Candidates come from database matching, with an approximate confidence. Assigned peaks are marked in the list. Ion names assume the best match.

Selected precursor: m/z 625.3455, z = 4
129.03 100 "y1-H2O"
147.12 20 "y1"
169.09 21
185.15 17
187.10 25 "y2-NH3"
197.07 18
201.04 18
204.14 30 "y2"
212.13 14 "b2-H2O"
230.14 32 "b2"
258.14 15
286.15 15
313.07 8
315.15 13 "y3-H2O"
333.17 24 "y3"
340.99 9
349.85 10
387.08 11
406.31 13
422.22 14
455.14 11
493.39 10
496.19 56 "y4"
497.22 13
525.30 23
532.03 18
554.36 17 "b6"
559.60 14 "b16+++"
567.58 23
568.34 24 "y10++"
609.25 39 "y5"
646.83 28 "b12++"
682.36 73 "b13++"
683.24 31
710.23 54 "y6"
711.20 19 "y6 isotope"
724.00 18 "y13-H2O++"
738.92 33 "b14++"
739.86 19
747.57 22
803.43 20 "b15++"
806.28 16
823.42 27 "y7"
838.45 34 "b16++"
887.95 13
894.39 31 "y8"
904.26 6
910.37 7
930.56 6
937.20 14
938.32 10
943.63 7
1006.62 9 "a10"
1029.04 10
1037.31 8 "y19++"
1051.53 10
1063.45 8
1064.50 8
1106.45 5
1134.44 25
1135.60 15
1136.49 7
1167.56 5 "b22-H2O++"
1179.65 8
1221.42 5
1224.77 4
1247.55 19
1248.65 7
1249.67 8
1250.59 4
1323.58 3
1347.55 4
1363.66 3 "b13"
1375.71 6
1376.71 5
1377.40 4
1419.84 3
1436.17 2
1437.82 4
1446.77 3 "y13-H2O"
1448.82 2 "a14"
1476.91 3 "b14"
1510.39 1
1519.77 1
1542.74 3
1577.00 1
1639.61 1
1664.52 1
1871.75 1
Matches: {"TKPVAGNLRPEEALQALTIYEGK": "99%"}
Modifications: none
Molecular formula: C111H184N30O35
Bond coverage: 14 of 22
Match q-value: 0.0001
Measured neutral mass: 2497.353 Da
Order not fixed by the main ion series: T1-K2, P3-V4, A5-G6, N7-E12

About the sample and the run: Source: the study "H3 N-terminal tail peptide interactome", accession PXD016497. The sample comes from Xenopus laevis. Recorded for this sample: material: egg extract; extract: biotinylated H3.3 N-terminal tail peptide pull-down, streptavidin beads. The peptides result from digestion with trypsin. Mass spectrometer Orbitrap Fusion, fragmentation HCD. The fragment scans are low resolution (about ±0.5 m/z).